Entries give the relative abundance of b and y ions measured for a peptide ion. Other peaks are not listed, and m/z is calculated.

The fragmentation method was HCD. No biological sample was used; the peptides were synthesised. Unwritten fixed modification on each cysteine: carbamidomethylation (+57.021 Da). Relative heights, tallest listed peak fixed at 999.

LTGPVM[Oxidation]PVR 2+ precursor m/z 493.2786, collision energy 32
175.12	154	y1
215.14	250	b2
274.19	12	y2
309.18	27	y5 2+
357.70	999	y6 2+
371.24	690	y3
386.21	733	y7 2+
436.74	197	y8 2+
518.28	619	y4
615.32	10	b6
617.34	318	y5
714.40	288	y6
771.42	921	y7
872.47	308	y8

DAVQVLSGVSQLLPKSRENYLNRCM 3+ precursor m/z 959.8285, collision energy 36
150.06	7	y1
187.07	813	b2
286.14	999	b3
310.09	30	y2
414.20	742	b4
466.19	24	y3
513.27	417	b5
580.23	23	y4
626.35	62	b6
671.80	26	y10 2+
693.32	26	y5
713.38	27	b7
735.85	18	y11 2+
770.40	17	b8
784.38	306	y12 2+
840.92	103	y13 2+
856.38	17	y6
869.47	16	b9
897.46	66	y14 2+
961.49	57	y15 2+
970.42	50	y7
1005.01	313	y16 2+
1054.54	86	y17 2+
1083.05	324	y18 2+
1084.56	165	b11
1099.47	17	y8
1126.57	622	y19 2+
1183.11	559	y20 2+
1232.64	231	y21 2+
1296.67	95	y22 2+

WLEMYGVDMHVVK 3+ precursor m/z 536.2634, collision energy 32
147.11	698	y1
173.13	112	y3 2+
241.66	74	y4 2+
246.18	346	y2
300.17	367	b2
307.18	242	y5 2+
345.25	212	y3
364.69	111	y6 2+
414.23	102	y7 2+
429.21	235	b3
442.74	186	y8 2+
482.31	395	y4
524.27	395	y9 2+
560.25	51	b4
589.79	114	y10 2+
613.35	376	y5
654.31	70	y11 2+
710.85	43	y12 2+
728.38	875	y6
780.34	33	b6
827.44	225	y7
884.47	999	y8
1047.53	637	y9
1178.57	137	y10
1307.61	20	y11